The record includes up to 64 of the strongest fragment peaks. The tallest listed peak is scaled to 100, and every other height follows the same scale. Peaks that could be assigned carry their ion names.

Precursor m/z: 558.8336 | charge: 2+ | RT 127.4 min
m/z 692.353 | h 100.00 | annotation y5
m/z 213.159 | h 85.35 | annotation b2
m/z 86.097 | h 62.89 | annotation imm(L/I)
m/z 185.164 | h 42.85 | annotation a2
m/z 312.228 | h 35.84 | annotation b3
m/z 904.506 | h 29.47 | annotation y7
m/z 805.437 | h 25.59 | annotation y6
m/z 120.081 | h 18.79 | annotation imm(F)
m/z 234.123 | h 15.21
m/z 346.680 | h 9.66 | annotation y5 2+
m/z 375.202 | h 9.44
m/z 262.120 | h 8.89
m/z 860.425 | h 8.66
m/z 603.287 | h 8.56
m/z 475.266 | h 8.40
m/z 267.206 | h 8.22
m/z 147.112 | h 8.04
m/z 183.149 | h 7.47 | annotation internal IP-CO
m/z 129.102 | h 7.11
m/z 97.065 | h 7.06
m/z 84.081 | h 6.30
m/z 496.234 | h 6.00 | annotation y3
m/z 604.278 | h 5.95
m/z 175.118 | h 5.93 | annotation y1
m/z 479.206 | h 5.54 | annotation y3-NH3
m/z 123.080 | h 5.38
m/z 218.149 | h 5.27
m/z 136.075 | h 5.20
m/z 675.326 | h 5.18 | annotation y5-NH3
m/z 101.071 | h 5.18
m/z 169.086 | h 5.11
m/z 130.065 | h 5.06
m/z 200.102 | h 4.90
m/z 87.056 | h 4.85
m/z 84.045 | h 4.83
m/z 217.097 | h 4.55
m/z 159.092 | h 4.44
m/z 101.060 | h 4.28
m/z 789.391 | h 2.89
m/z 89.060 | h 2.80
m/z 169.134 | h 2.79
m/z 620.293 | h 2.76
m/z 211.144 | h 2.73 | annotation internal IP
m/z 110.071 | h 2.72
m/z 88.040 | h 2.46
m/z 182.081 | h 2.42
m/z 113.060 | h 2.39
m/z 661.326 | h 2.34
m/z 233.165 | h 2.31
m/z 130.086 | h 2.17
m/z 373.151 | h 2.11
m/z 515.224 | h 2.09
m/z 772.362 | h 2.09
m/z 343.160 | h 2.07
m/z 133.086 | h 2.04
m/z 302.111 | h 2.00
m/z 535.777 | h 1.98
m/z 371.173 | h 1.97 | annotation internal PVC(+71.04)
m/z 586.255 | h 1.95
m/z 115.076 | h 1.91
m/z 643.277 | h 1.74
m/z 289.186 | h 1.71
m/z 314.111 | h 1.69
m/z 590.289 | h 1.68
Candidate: VLVIPVC(+71.04)FR
Match confidence: more likely than not

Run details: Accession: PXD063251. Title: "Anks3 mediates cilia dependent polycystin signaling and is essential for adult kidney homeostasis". The sample analysed here came from Mus musculus. Recorded for this sample: strain: Pkd1 flox/flox; Pax8rtTA; TetOCre; material: primary kidney cell culture; extract: anti-Anks3 immunoprecipitate, 75 kDa gel band. Cleaved with trypsin. The instrument in this experiment was Q Exactive Plus.